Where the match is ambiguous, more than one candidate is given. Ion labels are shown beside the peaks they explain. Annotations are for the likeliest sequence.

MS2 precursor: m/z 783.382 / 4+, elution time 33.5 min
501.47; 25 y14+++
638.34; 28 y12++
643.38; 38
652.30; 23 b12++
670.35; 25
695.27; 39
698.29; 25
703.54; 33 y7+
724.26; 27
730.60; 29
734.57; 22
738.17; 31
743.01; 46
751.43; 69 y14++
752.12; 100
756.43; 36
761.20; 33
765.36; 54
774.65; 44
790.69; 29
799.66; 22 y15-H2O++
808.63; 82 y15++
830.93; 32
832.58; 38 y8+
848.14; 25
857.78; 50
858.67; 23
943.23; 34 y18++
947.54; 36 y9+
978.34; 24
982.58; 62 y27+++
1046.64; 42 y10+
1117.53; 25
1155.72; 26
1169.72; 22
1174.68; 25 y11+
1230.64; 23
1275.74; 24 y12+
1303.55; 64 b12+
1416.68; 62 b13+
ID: GEDAYTHLDEDGLVNPETKVDESSVLLGK
Confidence: 99%
PTMs: none
Bond coverage: 12 of 28
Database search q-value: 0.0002
Measured neutral mass: 3129.499 Da
Residues whose order the peaks leave open: G1-E2, D3-D11, P16-E17, S23-K29

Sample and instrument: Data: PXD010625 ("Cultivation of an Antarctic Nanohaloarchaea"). Sample conditions: run type: fraction series; organism: Candidatus Nanohaloarchaeum antarcticus with Halorubrum lacusprofundi (enrichment co-culture); material: cells (whole cell protein extract); extract: SDS-PAGE gel slice, in-gel trypsin digest; fraction: gel slice 95-175 kDa. Protease for the digest: trypsin. Note that the instrument was Orbitrap Fusion Lumos. Low-resolution MS/MS; allow 0.5 m/z on fragment masses.